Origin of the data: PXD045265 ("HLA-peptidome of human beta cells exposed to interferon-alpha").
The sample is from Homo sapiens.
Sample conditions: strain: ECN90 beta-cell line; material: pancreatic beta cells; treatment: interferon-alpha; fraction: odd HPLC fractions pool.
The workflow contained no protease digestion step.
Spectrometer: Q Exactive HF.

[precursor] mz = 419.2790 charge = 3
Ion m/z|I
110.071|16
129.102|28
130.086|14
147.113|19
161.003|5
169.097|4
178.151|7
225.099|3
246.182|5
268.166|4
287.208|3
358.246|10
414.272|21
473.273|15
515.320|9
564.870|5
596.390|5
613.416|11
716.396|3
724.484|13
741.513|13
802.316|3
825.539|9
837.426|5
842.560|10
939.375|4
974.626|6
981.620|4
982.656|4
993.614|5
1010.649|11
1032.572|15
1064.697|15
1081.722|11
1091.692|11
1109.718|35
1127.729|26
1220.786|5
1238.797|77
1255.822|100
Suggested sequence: KLRSKKTPAVK
Reliability: confident
Formula: C56H106N18O14
Monoisotopic mass: 1254.8136 Da
Precursor error: +1.3 ppm
Cleavages seen: 6 of 10
Protein match: ATP synthase F(0) complex subunit k, mitochondrial (ATP5MK, Q96IX5)
Location: 46-56
Precursor neutral mass: 1254.815 Da
Stretches of unproven order: L2-K5, P8-A9
Labelled peaks: parent (1255.822); b(10) (1109.718); y(1)-H2O (129.102); y(10) (1127.729); y(4) (414.272); y(1) (147.113); y(1)-NH3 (130.086); b(6)-NH3 (724.484); b(6) (741.513); a(10) (1081.722); b(5) (613.416); b(9) (1010.649); b(7) (842.560); internal KKT (358.246); y(5) (515.320); b(7)-NH3 (825.539); y(2) (246.182); b(5)-NH3 (596.390); b(9)-NH3 (993.614); a(9) (982.656); internal PAV (268.166)